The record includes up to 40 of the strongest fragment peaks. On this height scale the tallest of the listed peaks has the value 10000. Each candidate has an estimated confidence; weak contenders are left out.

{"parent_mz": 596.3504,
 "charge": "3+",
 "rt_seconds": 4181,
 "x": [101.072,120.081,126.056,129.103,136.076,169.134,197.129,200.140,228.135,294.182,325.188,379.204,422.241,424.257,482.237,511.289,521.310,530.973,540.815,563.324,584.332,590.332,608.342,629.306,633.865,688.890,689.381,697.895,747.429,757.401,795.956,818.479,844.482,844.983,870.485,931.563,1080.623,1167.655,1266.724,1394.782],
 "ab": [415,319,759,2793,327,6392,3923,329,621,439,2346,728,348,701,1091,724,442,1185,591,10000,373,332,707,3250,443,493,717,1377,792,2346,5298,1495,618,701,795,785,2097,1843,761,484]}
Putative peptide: VPPVQVSPLIKFGRYS (confidence 99%)
PTMs: none; Monoisotopic mass: 1786.0141 Da; Explained intensity: 90%; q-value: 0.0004
Matched peaks: 101.072 [Q immonium], 120.081 [F immonium], 136.076 [Y immonium], 169.134 [a(2)], 197.129 [b(2)], 200.140 [int. VQ-CO], 228.135 [int. VQ], 294.182 [b(3)], 325.188 [int. PVQ], 379.204 [y(6)++], 422.241 [int. PPVQ], 424.257 [int. PVQV], 482.237 [y(4)], 511.289 [int. PVQVS], 521.310 [b(5)], 530.973 [y(14)+++], 540.815 [y(9)++], 563.324 [y(15)+++], 584.332 [y(10)++], 608.342 [int. PPVQVS], 629.306 [y(5)], 633.865 [y(11)++], 688.890 [y(12)-H2O++], 689.381 [y(12)-NH3++], 697.895 [y(12)++], 747.429 [y(13)++], 757.401 [y(6)], 795.956 [y(14)++], 844.482 [y(15)++], 844.983 [y(15)++ isotope], 870.485 [y(7)], 1080.623 [y(9)], 1167.655 [y(10)], 1266.724 [y(11)], 1394.782 [y(12)]

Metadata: The analysed material came from Mus musculus. Recorded for this sample: material: brain; strain: C57BL/KS; genotype: Lepr db/+; health: lean control; time: age 15 weeks. The peptides were analyzed without enzymatic digestion. The data were collected using HCD fragmentation.